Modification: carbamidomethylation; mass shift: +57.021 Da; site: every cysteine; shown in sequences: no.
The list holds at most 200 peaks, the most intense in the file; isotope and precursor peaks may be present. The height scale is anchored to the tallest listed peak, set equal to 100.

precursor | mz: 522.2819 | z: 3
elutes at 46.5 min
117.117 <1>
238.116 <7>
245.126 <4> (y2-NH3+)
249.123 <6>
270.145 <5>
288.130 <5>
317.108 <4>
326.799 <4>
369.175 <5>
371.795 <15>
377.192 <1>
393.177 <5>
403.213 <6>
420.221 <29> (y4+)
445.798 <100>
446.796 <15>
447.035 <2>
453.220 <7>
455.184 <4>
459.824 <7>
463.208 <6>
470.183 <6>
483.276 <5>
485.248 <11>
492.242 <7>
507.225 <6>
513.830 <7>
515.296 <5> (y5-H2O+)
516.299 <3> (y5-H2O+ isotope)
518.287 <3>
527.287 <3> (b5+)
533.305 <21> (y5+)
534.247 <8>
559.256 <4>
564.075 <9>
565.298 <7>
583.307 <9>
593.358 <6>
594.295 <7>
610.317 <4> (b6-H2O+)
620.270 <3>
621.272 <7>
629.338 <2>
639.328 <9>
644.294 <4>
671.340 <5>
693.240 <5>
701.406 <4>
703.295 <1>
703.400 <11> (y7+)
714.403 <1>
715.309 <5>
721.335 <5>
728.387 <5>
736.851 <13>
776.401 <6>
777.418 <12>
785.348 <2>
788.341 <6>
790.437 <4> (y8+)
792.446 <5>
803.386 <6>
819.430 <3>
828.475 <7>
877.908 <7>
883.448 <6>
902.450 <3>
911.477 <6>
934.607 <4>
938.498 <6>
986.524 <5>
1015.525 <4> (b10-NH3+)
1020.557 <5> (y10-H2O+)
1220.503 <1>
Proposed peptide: LANDLTFSGILGTSR
Chance of being right: 0.90
Also possible: -
Theoretical neutral mass: 1563.8257 Da; Precursor error: -1.1 ppm; Matched intensity: 17%; Bonds covered: 5 of 14; Organism: Flavobacterium johnsoniae; Order not fixed by the main ion series: L1-L5, T6-F7, G9-I10, G12-R15

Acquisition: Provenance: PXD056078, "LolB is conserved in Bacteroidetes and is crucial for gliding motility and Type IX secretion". Taxonomy: Flavobacterium johnsoniae. Proteins were cut into peptides with trypsin. MS/MS acquired on timsTOF Pro.